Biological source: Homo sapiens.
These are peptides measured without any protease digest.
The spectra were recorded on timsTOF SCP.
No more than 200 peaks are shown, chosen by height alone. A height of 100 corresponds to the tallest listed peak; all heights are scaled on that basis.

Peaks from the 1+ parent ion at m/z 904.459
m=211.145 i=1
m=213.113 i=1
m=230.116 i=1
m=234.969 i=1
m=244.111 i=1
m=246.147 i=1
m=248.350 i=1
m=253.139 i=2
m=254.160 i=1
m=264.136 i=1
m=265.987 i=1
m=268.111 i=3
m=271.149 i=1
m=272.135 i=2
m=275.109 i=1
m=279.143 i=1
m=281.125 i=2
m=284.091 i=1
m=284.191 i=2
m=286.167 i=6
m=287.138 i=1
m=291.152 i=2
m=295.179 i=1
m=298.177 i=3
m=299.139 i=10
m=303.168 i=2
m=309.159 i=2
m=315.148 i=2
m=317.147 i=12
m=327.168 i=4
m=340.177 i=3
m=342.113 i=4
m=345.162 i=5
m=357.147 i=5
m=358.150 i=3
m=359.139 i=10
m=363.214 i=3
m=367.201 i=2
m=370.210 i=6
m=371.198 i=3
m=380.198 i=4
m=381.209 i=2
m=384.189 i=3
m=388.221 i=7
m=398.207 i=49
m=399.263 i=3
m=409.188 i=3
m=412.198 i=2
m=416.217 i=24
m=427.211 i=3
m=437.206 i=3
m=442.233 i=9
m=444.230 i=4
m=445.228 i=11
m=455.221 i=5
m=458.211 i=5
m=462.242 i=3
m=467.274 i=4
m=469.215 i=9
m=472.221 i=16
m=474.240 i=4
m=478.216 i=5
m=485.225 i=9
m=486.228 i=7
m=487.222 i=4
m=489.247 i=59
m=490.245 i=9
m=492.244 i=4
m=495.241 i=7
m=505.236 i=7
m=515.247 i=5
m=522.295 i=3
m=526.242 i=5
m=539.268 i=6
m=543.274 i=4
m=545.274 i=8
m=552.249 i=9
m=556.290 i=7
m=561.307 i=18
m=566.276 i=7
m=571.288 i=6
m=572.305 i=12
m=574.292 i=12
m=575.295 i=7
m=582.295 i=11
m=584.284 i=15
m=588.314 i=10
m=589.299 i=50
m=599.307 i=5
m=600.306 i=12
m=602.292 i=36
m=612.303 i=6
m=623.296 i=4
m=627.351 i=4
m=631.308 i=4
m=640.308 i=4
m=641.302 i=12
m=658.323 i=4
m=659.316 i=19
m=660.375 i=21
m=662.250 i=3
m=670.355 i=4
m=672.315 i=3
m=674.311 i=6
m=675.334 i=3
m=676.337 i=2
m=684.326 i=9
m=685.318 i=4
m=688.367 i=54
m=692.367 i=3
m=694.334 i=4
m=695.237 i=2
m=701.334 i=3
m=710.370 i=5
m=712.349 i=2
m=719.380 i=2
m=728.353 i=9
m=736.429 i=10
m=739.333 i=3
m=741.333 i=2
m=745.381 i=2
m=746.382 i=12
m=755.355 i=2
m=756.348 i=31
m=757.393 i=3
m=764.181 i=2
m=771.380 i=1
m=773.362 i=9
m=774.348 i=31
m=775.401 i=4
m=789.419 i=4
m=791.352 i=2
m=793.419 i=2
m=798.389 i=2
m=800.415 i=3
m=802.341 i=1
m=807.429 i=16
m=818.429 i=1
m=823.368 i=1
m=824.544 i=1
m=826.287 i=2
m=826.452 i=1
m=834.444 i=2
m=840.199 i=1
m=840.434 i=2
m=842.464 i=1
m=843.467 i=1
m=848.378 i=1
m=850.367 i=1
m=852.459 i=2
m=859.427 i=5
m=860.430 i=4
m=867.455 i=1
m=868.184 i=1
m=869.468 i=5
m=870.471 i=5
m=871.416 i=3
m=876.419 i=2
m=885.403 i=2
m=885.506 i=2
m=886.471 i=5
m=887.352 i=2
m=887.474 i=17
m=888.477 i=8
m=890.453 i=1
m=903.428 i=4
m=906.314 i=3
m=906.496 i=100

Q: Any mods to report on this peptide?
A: No modifications to list.

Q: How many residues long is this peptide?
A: The peptide is 9 residues long.

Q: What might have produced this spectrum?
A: SAASVWGNL, 99%

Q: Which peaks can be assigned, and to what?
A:
mz,ion
246.147,y2
303.168,y3
489.247,y4
588.314,y5
675.334,y6
746.382,y7
230.116,b3
317.147,b4
416.217,b5
602.292,b6
659.316,b7
773.362,b8
472.221,y4-NH3
571.288,y5-NH3
658.323,y6-NH3
299.139,b4-H2O
398.207,b5-H2O
584.284,b6-H2O
641.302,b7-H2O
755.355,b8-H2O
756.348,b8-NH3
388.221,a5
574.292,a6
358.150,int. WGN
444.230,int. ASVW
490.245,y4 M+1
575.295,a6 M+1
676.337,y6 M+1

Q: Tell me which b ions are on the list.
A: b3, b4, b5, b6, b7 and b8.

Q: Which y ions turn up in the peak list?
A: y2, y3, y4, y5, y6 and y7.